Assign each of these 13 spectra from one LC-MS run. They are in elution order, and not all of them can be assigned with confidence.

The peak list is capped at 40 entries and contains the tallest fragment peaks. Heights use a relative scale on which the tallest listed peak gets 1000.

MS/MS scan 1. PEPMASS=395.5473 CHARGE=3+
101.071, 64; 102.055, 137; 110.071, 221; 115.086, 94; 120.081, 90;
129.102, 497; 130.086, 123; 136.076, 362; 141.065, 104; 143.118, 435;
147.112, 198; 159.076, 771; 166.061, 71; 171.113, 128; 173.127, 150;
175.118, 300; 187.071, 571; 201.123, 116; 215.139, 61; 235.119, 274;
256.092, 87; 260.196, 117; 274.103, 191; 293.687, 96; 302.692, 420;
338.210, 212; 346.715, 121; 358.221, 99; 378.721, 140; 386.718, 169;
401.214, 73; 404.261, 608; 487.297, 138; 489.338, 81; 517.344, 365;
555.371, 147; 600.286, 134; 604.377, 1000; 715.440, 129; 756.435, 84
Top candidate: no reliable match

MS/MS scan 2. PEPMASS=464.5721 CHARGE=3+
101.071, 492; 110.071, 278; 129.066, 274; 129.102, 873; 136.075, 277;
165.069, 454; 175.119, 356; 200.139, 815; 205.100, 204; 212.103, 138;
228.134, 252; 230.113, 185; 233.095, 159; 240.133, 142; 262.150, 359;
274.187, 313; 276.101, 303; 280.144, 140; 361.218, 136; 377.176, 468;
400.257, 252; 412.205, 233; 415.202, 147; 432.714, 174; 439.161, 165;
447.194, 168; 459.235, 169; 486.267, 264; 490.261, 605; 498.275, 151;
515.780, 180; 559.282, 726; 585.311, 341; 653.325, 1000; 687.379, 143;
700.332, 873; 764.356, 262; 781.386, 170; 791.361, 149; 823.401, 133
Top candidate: GATMLTEKPAESR picked at isotope +1 (almost certain)
Assigned peaks:
ion	m/z
y5	559.282
a2	101.071
y2	262.150
y1	175.119
b2	129.066
b3	230.113
y9++	515.780
y8++	459.235
y6	687.379
y5++	280.144
b3-H2O	212.103

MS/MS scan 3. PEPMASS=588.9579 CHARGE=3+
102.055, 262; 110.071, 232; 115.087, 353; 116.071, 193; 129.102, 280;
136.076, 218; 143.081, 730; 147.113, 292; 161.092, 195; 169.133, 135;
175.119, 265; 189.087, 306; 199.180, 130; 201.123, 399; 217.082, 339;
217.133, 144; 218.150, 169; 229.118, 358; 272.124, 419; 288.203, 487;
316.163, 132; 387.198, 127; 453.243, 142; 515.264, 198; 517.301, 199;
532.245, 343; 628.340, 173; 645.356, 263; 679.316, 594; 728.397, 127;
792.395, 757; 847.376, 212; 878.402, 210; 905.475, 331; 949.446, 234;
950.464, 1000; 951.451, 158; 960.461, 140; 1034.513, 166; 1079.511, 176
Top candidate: STPFAAQIAAEDC[Carbamidomethyl]AK[Carbamidomethyl]K (less likely)
Assigned peaks:
ion	m/z
b2	189.087
y1	147.113
y1-H2O	129.102
imm E	102.055
y8	949.446
y7	878.402
a2	161.092

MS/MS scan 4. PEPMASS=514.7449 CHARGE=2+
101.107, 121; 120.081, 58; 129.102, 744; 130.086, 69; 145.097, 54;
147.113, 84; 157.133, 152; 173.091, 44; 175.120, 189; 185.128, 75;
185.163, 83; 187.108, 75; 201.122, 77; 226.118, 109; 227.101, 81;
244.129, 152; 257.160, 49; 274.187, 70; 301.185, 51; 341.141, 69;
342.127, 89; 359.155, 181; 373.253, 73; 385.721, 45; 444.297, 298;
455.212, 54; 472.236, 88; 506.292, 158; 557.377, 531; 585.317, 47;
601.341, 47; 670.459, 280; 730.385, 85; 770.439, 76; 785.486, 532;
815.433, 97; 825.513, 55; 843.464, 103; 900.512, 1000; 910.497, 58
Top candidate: DVM[Oxidation]VESFGK picked at isotope +1 (about even)
Assigned peaks:
ion	m/z
y1-H2O	129.102
imm K	101.107
y1	147.113
a2	187.108
y1-NH3	130.086
imm F	120.081

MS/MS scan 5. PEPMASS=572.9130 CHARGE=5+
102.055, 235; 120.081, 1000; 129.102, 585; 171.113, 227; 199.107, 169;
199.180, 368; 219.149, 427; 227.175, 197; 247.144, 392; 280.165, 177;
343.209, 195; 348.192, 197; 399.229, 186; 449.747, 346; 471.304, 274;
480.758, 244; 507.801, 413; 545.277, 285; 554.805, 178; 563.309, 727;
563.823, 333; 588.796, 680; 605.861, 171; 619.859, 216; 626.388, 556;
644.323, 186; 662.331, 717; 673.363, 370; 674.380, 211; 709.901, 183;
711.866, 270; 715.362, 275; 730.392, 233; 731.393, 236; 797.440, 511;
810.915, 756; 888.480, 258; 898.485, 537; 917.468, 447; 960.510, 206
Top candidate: KVIDAVKENQIPTVFSESTVSDKPAR picked at isotope +2 (highly likely)
Assigned peaks:
ion	m/z
imm F	120.081
y15++	810.915
y12++	662.331
y11++	588.796
b6	626.388
VF-CO internal	219.149
VF internal	247.144
y6	673.363
y10++	545.277
y4	471.304
y13++	711.866
y9++	480.758
imm E	102.055
AV internal	171.113
b11++	619.859
y9	960.510
TVF internal	348.192
y3	343.209
b13-H2O++	709.901
b10-NH3++	554.805
PT internal	199.107

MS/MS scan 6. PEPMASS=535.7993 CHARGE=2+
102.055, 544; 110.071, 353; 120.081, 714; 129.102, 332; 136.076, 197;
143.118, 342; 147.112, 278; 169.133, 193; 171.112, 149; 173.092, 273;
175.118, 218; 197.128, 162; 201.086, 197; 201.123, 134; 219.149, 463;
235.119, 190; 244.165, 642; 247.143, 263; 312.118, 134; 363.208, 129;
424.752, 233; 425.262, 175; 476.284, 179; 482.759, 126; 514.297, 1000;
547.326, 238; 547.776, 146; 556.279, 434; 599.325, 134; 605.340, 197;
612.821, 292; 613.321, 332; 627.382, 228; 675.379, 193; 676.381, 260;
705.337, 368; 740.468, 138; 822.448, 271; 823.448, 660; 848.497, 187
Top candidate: EAELIPLER picked at isotope +1 (almost certain)
Assigned peaks:
ion	m/z
y4	514.297
a1	102.055
a2	173.092
y5	627.382
y1	175.118
b2	201.086
y6	740.468
b3-H2O	312.118

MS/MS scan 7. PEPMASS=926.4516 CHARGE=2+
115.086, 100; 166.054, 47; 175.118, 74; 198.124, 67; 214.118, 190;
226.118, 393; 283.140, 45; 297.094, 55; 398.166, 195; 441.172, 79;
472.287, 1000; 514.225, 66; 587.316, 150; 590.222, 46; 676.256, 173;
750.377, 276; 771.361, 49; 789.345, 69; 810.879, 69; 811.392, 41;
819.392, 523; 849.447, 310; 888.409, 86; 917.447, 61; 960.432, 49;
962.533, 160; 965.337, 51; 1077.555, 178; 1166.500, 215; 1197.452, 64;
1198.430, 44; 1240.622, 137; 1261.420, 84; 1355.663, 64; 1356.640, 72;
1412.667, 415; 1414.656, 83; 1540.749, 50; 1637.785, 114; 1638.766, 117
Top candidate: VNPQGDYDIVYDPSLR picked at isotope +1 (almost certain)
Assigned peaks:
ion	m/z
y4	472.287
y14++	819.392
y12	1412.667
PQ internal	226.118
y7	849.447
y6	750.377
PQGD internal	398.166
b2	214.118
y9	1077.555
PQGDYD internal	676.256
y8	962.533
y5	587.316
y10	1240.622
y14	1637.785
y1	175.118
y14-NH3++	810.879
PQ-CO internal	198.124
y11	1355.663
prec-NH3++	917.447
PQG internal	283.140

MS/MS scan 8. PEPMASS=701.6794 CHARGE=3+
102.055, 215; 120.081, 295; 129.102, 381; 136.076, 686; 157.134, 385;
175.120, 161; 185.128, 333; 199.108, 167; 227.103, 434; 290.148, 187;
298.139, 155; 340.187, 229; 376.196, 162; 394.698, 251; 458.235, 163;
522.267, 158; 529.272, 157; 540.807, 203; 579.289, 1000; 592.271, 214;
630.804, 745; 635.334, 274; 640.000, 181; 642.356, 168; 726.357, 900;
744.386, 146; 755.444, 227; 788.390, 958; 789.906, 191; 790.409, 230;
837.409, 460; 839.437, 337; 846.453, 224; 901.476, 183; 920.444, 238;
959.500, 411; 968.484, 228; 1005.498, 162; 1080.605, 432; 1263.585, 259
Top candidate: GHVVEISDPAEEIFPYSGR picked at isotope +1 (highly likely)
Assigned peaks:
ion	m/z
y5	579.289
y6	726.357
imm Y	136.076
b8	837.409
y7	839.437
imm F	120.081
b12	1263.585
y8	968.484
imm E	102.055
y5++	290.148
b10	1005.498
y1	175.120
b5	522.267
PAE internal	298.139

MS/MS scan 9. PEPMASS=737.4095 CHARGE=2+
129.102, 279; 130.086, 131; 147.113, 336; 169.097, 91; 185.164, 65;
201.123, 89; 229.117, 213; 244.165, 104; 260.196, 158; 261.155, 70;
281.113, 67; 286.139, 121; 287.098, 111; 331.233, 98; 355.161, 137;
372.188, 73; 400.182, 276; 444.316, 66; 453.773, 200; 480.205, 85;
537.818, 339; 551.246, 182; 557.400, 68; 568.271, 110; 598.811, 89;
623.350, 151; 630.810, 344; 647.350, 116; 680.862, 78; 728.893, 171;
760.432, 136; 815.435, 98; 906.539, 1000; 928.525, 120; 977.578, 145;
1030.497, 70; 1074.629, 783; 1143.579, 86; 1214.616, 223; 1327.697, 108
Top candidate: LDGNPAPHDILAIK (almost certain)
Assigned peaks:
ion	m/z
y8	906.539
y10	1074.629
y10++	537.818
y1	147.113
y1-H2O	129.102
b4	400.182
b12	1214.616
b2	229.117
y8++	453.773
b6-NH3	551.246
prec-NH3++	728.893
y2	260.196
y12++	623.350
y9	977.578
y1-NH3	130.086
b3	286.139
PHDILA internal	647.350
DGN internal	287.098
b6	568.271
b13	1327.697
y3	331.233
PA internal	169.097
b12-H2O++	598.811
a2	201.123
b11	1143.579
b5-NH3	480.205
y13++	680.862
a4	372.188
b10	1030.497
y5	557.400
y4	444.316

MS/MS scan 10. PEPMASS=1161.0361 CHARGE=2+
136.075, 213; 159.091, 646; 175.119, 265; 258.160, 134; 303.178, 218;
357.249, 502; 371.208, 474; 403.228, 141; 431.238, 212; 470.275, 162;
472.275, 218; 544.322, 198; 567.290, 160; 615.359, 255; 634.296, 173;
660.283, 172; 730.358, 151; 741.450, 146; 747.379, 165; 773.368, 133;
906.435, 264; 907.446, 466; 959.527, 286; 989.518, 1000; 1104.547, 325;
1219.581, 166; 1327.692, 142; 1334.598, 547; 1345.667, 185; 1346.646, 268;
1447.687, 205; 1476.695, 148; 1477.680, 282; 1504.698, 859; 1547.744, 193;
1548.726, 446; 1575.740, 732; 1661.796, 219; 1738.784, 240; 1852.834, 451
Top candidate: SSGDEALLAMDAGGAN[Deamidated]QMVVIDR (about even); alternatively SSGDEALLAMDAGGANQ[Deamidated]MVVIDR (less likely)
The doubt is over which residue is modified.
Assigned peaks (top candidate):
ion	m/z
y15	1548.726
y14	1477.680
y13	1346.646
y1	175.119
y16	1661.796
b7	660.283
y3	403.228
b8	773.368

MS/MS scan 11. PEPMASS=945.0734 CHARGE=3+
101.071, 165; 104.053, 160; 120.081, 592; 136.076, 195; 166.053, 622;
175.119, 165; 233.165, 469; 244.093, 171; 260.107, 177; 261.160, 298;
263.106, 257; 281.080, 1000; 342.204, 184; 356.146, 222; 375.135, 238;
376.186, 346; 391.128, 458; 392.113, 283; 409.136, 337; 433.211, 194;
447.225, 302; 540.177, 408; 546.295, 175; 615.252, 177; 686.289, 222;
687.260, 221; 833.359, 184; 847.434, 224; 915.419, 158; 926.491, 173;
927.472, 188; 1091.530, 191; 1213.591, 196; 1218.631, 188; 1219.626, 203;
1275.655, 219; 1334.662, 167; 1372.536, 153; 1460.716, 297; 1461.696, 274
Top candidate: IFDAVDAN[Deamidated]NDGKVTPEEMQAFMQDM[Oxidation] (less likely); alternatively IFDAVDANN[Deamidated]DGKVTPEEMQAFMQDM[Oxidation] (less likely); alternatively IFDAVDANNDGKVTPEEMQAFMQDM[Oxidation] picked at isotope +1 (less likely)
Deamidation and a 13C precursor both add about 1 Da.
Assigned peaks (top candidate):
ion	m/z
y2	281.080
y1	166.053
imm F	120.081
a2	233.165
y3-H2O	391.128
y4	540.177
b3	376.186
y3	409.136
b4	447.225
b2	261.160
y3-NH3	392.113
b14	1461.696
MQD internal	375.135
PEE internal	356.146
y5	687.260
FDAV internal	433.211
MQ internal	260.107
b5	546.295
QD internal	244.093
imm Q	101.071
imm M	104.053
y11	1372.536

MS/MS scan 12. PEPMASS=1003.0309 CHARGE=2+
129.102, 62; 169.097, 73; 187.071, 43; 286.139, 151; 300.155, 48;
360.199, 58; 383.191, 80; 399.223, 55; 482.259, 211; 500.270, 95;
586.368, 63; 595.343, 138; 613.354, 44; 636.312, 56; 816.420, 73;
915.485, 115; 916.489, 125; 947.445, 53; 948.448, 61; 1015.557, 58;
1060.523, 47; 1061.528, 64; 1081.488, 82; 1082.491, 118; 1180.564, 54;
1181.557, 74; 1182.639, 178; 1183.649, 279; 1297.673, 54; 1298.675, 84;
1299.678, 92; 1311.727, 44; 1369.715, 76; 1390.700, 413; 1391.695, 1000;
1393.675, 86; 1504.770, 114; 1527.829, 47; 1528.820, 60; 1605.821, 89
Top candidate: GEVLTLPIVSTAADSWTSR picked at isotope +2 (highly likely)
Assigned peaks:
ion	m/z
y13 isotope	1391.695
y13	1390.700
b5-H2O	482.259
b3	286.139
b6-H2O	595.343
y10 isotope	1082.491
b5	500.270
y10	1081.488
y11 isotope	1181.557
y5	636.312
b4	399.223
y11	1180.564
b6	613.354
b2	187.071

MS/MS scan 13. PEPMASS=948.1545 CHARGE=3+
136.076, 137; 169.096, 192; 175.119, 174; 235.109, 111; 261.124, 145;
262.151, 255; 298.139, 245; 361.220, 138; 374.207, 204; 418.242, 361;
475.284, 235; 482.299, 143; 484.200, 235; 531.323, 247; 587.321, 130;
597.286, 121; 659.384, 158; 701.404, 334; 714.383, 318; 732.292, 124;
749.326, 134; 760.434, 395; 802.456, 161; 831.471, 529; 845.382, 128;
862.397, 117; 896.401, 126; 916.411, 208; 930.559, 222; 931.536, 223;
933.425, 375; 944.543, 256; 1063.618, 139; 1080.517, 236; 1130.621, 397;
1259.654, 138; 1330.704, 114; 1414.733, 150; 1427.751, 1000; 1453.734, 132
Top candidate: AYIDDNGLAPGTLLPAEGELATQLGVSR picked at isotope +1 (almost certain)
Assigned peaks:
ion	m/z
y14	1427.751
y8	831.471
y11	1130.621
y7	760.434
b9	933.425
y4	418.242
y14++	714.383
y9	944.543
y2	262.151
y5	531.323
PAE internal	298.139
b9-NH3	916.411
AP internal	169.096
y1	175.119
y6	659.384
b14	1414.733
PGTLL internal	482.299
y3	361.220
y12	1259.654
imm Y	136.076
b8-NH3	845.382
b7-NH3	732.292
PAEGEL internal	597.286
b8	862.397
y13	1330.704
b2	235.109

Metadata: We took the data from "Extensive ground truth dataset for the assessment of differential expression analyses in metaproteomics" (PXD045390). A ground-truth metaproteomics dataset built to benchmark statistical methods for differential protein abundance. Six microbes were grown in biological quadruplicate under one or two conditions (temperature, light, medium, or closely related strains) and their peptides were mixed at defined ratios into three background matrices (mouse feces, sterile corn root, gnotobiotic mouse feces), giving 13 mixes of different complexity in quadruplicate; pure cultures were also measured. Proteolysis: trypsin. Measured on Orbitrap Exploris 480 (HCD).